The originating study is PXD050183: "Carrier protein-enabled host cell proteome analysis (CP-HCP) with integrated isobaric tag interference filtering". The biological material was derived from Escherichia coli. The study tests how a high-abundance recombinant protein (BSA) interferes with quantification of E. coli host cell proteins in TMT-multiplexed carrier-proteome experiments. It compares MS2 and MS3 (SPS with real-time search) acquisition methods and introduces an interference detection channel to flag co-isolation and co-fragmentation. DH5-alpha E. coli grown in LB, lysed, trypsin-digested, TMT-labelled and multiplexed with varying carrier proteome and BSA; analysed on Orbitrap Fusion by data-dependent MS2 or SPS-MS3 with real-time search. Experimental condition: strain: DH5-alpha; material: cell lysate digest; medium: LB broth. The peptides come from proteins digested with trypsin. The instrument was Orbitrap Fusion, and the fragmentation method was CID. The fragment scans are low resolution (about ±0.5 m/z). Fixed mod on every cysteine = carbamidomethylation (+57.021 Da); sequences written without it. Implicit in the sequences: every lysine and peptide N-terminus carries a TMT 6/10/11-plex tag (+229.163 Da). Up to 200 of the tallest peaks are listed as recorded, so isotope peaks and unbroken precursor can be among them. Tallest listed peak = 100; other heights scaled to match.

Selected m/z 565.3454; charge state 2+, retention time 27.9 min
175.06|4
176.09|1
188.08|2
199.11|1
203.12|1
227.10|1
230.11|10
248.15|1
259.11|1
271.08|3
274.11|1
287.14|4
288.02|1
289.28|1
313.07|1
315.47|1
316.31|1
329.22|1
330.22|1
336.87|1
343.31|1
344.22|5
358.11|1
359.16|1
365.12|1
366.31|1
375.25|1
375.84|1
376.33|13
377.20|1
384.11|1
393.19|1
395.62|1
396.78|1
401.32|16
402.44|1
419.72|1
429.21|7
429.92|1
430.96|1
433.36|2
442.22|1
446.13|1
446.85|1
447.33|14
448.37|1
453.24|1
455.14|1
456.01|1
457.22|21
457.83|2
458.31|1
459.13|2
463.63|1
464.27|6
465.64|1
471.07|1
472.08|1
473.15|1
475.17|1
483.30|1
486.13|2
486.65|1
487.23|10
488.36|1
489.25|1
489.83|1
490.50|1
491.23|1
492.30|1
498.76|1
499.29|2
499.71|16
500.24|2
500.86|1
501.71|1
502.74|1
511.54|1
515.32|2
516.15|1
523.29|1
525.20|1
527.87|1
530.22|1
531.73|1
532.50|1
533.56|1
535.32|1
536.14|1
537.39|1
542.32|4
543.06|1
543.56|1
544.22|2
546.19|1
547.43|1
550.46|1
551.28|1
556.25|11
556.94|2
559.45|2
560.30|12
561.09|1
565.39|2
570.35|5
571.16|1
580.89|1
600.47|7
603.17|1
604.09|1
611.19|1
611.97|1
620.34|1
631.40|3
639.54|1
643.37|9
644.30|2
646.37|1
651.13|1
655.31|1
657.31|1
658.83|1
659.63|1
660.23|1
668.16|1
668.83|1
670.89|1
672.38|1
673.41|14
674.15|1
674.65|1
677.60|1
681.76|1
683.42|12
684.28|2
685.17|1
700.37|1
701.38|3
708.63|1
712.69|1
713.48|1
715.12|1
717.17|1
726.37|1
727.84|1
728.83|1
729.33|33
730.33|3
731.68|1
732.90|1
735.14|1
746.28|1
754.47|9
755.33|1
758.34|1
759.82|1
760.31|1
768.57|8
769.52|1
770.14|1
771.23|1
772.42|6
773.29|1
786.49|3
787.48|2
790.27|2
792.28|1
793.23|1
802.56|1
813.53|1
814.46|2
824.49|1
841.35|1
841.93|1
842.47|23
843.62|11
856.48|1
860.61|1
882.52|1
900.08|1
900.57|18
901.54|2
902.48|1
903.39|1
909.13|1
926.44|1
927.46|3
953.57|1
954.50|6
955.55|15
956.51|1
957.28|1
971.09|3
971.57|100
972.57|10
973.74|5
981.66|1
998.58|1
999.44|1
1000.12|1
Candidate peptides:
1. GAELELLR - 0.99
Chemical formula: C47[13C]4H89N12[15N]O15 | Precursor error: +5.0 ppm | Share of listed intensity explained: 28% | Backbone bonds with an ion: 7 of 7 | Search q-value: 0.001 | From protein: Isoleucine--tRNA ligase (ileS, Q8XA49) | Protein's organism: Escherichia coli
Fragment ions: y1+ 175.06 | y2-NH3+ 271.08 | b1+ 287.14 | y3+ 401.32 | y3+ M+1 402.44 | a3+ 459.13 | b3+ 487.23 | b3+ M+1 488.36 | precursor-H2O++ 556.25 | b4+ 600.47 | y5+ 643.37 | y5+ M+1 644.30 | a5+ 701.38 | b5+ 729.33 | b5+ M+1 730.33 | y6-H2O+ 754.47 | y6-H2O+ M+1 755.33 | y6+ 772.42 | y6+ M+1 773.29 | b6+ 842.47 | a7+ 927.46 | b7+ 955.55 | b7+ M+1 956.51